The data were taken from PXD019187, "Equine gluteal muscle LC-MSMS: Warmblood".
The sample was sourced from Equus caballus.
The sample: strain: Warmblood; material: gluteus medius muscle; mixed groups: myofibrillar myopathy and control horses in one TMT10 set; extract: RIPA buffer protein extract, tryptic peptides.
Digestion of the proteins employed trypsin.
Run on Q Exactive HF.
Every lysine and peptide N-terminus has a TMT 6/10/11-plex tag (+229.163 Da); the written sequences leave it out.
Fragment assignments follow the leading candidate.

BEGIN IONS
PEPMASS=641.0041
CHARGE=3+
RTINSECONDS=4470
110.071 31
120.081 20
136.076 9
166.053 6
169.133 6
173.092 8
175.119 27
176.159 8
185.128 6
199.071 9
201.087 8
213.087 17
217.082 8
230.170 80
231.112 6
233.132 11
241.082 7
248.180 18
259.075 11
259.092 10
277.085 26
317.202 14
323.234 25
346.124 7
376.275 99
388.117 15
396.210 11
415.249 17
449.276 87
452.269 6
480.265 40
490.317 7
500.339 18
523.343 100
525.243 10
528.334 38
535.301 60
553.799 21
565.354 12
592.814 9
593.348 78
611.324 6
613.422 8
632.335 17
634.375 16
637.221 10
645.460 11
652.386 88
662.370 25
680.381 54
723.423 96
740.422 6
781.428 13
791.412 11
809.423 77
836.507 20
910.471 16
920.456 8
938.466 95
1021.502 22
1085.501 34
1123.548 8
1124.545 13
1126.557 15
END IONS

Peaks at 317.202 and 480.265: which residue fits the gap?
That is a gap of 163.063, so it matches tyrosine (Y) (residue mass 163.063).

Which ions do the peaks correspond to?
y1 +K = 376.275, y2 +F = 523.343, y3 +E = 652.386, y4 +A = 723.423, y5 +I = 836.507, b1 +S = 317.202, b2 +Y = 480.265, b3 +L = 593.348, b4 +S = 680.381, b5 +E = 809.423, b6 +E = 938.466, b7 +M(ox) = 1085.501, y3-H2O = 634.375, b4-H2O = 662.370, b5-H2O = 791.412, b6-H2O = 920.456, b7-CH4SO = 1021.502, a2 = 452.269, a3 = 565.354, a5 = 781.428, a6 = 910.471, AE-CO internal = 173.092, IA internal = 185.128, SE-H2O internal = 199.071, AE internal = 201.087, SE internal = 217.082, EE-H2O internal = 241.082, EM(ox)-H2O internal = 259.075, EE internal = 259.092, EM(ox) internal = 277.085, SEE internal = 346.124, immonium F = 120.081, immonium Y = 136.076, whole tag = 230.170

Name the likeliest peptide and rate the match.
SYLSEEM(ox)IAEFK
Reliability: 99%
Also possible: none

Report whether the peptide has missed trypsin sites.
Missed cleavages: none.

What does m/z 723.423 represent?
The signal at m/z 723.423 corresponds to y4, namely the last 4 residues (AEFK), charge 1+.

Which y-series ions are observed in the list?
y1, y2, y3, y4 and y5.

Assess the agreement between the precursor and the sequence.
Theory gives m/z 641.0058; the error is then -2.7 ppm.